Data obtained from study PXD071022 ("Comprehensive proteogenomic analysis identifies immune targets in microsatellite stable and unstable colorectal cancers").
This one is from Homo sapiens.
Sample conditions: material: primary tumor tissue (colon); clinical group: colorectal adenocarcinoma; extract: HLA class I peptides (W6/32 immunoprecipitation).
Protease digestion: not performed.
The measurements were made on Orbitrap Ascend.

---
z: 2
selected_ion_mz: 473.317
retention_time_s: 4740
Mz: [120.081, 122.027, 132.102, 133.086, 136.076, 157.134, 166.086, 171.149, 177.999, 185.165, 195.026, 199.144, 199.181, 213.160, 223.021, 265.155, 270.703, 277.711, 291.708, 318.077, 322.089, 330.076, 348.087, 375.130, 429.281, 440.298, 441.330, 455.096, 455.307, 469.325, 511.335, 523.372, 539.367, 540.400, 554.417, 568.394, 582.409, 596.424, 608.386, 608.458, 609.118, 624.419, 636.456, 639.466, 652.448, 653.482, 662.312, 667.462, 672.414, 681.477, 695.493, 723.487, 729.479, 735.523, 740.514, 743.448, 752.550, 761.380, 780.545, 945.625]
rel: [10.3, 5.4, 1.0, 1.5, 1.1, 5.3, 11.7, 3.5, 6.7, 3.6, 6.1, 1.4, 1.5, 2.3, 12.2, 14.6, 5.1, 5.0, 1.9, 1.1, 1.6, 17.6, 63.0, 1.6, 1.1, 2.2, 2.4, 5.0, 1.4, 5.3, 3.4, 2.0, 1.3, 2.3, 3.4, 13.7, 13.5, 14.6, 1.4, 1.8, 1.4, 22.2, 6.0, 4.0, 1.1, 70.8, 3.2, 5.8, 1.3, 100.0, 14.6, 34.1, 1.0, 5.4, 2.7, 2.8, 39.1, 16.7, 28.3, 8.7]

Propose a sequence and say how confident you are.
{"RKAILVVF": 0.95}

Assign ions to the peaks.
y1 at 166.086, y2 at 265.155, b4 at 469.325, b5 at 582.409, b5++ at 291.708, b6 at 681.477, b7 at 780.545, a4 at 441.330, a5 at 554.417, a6 at 653.482, a7 at 752.550, p at 945.625, F immonium at 120.081

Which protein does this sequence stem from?
ADP-ribosylation factor-like protein 1 (ARL1, P40616), residues 117 to 124.

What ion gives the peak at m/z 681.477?
At m/z 681.477: b6, corresponding to the first 6 residues (RKAILV), charge 1+.

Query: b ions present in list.
b4, b5, b6 and b7.

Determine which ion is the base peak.
m/z 681.477 is b6: the first 6 residues (RKAILV), charge 1+.